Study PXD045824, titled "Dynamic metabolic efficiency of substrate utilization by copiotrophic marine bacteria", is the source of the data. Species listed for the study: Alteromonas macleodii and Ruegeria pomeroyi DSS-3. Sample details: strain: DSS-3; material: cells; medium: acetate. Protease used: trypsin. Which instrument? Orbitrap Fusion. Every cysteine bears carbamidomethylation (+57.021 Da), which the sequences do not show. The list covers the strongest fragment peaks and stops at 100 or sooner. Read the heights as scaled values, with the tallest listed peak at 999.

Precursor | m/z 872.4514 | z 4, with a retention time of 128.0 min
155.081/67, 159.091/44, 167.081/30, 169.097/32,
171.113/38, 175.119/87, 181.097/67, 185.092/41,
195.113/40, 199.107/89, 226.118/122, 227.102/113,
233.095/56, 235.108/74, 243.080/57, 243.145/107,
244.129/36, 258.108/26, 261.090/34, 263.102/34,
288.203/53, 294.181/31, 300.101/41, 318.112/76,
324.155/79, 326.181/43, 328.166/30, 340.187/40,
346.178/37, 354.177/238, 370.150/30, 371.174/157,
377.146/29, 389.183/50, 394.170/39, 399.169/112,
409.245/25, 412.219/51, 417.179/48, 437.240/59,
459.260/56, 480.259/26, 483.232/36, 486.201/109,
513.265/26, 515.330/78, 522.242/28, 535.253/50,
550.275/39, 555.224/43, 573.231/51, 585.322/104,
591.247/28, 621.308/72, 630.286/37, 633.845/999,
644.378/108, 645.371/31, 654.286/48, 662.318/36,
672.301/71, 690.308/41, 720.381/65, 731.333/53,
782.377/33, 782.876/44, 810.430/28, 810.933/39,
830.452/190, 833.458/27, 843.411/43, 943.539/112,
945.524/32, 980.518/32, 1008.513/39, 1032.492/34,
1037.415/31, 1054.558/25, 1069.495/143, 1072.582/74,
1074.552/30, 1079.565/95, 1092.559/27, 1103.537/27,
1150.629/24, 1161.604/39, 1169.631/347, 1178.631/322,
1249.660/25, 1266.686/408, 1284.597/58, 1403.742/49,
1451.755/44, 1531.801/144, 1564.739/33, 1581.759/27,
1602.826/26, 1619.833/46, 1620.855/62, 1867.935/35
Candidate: EMGVSSVPTFIVANQHAVPGAQPPELWEQVIR
Confidence in the match: strong
PTMs: none; Precursor error: -0.0 ppm; Explained intensity: 64%; Backbone bonds with an ion: 15 of 31; Organism: Ruegeria pomeroyi; Measured neutral mass: 3485.776 Da; Residues the ladder does not order: E1-M2, P8-V18, P19-Q22, Q29-V30
Annotated peaks:
| m/z | ion |
|---|---|
| 155.081 | int(PG) |
| 159.091 | W immonium |
| 171.113 | int(VA) |
| 175.119 | y1 |
| 181.097 | int(PT-H2O) |
| 195.113 | int(PP) |
| 199.107 | int(PT) |
| 226.118 | int(QP) |
| 227.102 | int(PE) |
| 233.095 | a2 |
| 243.080 | b2-H2O |
| 244.129 | int(GVS) |
| 258.108 | int(EQ) |
| 261.090 | b2 |
| 288.203 | y2 |
| 300.101 | b3-H2O |
| 318.112 | b3 |
| 324.155 | int(PPE) |
| 328.166 | int(PTF-H2O) |
| 340.187 | int(PEL) |
| 346.178 | int(PTF) |
| 354.177 | int(PGAQ) |
| 389.183 | a4 |
| 399.169 | b4-H2O |
| 417.179 | b4 |
| 437.240 | int(PPEL) |
| 459.260 | int(PTFI) |
| 486.201 | b5-H2O |
| 515.330 | y4 |
| 573.231 | b6-H2O |
| 585.322 | y9++ |
| 591.247 | b6 |
| 633.845 | y10++ |
| 644.378 | y5 |
| 662.318 | a7 |
| 672.301 | b7-H2O |
| 690.308 | b7 |
| 810.430 | y14++ |
| 810.933 | y14++ M+1 |
| 830.452 | y6 |
| 943.539 | y7 |
| 1054.558 | y8-H2O |
| 1072.582 | y8 |
| 1161.604 | y21-NH3++ |
| 1169.631 | y9 |
| 1249.660 | y10-NH3 |
| 1266.686 | y10 |
| 1602.826 | y14-NH3 |
| 1867.935 | b18 |